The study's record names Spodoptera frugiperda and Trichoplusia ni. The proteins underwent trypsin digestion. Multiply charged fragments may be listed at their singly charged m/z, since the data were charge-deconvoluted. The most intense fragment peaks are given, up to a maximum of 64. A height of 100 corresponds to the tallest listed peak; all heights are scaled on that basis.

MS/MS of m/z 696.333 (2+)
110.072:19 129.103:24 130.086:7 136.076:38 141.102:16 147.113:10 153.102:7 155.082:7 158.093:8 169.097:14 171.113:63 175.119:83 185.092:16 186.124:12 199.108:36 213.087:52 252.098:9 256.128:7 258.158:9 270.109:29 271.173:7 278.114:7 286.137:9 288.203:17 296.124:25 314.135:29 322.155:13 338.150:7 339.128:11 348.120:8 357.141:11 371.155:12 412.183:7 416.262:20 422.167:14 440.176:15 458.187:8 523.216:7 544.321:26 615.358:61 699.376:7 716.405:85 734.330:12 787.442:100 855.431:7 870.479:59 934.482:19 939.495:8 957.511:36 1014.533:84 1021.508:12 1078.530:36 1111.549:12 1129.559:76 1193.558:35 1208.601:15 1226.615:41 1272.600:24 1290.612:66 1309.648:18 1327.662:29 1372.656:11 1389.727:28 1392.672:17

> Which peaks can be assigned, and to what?
175.12: y1+; 288.20: y2+; 416.26: y3+; 544.32: y4+; 615.36: y5+; 716.41: y6+; 787.44: y7+; 934.48: y8+; 1021.51: y9+; 1078.53: y10+; 1193.56: y11+; 1290.61: y12+; 199.11: b2+; 314.14: b3+; 371.16: b4+; 458.19: b5+; 158.09: y1-NH3+; 699.38: y6-NH3+; 870.48: y8-CH4SO+; 957.51: y9-CH4SO+; 1014.53: y10-CH4SO+; 1129.56: y11-CH4SO+; 1226.62: y12-CH4SO+; 1272.60: y12-H2O+; 296.12: b3-H2O+; 440.18: b5-H2O+; 171.11: a2+; 286.14: a3+; 185.09: internal PD-CO; 213.09: internal PD; 270.11: internal PDG; 357.14: internal PDGS

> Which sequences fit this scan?
TPDGSM[Oxidation]ATAQQLR [99%]

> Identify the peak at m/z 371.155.
The signal at m/z 371.155 corresponds to b4+, namely the first 4 residues (TPDG), charge 1+.

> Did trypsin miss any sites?
No.

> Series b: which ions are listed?
b2, b3, b4 and b5.

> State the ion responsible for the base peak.
Peak m/z 787.442 -> y7+: the last 7 residues (ATAQQLR), charge 1+.